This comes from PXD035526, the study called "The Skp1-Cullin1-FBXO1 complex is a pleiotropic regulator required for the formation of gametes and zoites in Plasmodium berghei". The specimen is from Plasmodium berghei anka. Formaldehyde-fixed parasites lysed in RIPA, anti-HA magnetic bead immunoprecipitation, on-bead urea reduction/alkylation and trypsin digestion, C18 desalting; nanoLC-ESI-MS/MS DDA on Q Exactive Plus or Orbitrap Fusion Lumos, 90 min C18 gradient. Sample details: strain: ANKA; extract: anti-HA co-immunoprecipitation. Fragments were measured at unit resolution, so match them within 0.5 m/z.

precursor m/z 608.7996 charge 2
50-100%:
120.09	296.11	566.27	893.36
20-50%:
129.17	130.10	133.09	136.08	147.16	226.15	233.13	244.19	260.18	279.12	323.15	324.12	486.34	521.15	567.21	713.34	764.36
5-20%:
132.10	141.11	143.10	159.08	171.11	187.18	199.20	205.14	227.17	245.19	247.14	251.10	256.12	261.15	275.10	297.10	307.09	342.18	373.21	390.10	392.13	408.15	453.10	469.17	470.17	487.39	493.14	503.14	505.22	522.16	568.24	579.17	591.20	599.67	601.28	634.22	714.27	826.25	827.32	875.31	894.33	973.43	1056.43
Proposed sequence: C[Carbamidomethyl]YEYDLILK
How sure: 99%
Mods: carbamidomethylation on C1; Explained intensity: 39%
Labelled peaks:
mz,ion
147.16,y1
260.18,y2
373.21,y3
486.34,y4
601.28,y5
764.36,y6
893.36,y7
1056.43,y8
324.12,b2
453.10,b3
129.17,y1-H2O
826.25,b6-H2O
133.09,a1
296.11,a2
599.67,prec-H2O^2+
136.08,Y immonium
894.33,y7 13C